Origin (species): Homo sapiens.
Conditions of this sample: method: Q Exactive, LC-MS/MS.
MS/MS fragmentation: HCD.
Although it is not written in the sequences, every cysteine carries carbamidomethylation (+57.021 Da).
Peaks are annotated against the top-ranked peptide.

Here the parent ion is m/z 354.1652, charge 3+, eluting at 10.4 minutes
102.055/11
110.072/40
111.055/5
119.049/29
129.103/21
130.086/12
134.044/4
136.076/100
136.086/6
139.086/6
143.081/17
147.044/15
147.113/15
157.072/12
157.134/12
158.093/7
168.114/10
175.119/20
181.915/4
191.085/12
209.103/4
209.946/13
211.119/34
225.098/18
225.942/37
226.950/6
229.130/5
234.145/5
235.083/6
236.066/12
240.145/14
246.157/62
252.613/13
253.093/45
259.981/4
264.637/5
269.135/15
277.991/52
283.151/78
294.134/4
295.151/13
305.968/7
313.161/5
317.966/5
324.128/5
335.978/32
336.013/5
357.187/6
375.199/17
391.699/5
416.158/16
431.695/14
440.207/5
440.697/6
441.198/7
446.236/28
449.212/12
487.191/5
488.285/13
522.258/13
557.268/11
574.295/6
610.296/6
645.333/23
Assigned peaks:
y1: 175.119
y2: 246.157
y3: 375.199
y4: 446.236
y5: 574.295
y6: 645.333
y7++: 391.699
y8++: 449.212
b3: 416.158
b4: 487.191
y1-NH3: 158.093
y2-NH3: 229.130
y3-H2O: 357.187
y5-NH3: 557.268
y8-H2O++: 440.207
y8-NH3++: 440.697
int DHA: 324.128
imm. E: 102.055
imm. H: 110.072
imm. Y: 136.076
y8-NH3++ isotope: 441.198
ID: YDHAQAEAR (almost certain)
Chemical formula: C44H65N15O16
Monoisotopic mass: 1059.4734 Da
Precursor error: +0.4 ppm
Bonds covered: 8 of 8
Protein match: Reticulocalbin-1 (RCN1, Q15293)
Location: 278-286
Observed mass: 1059.474 Da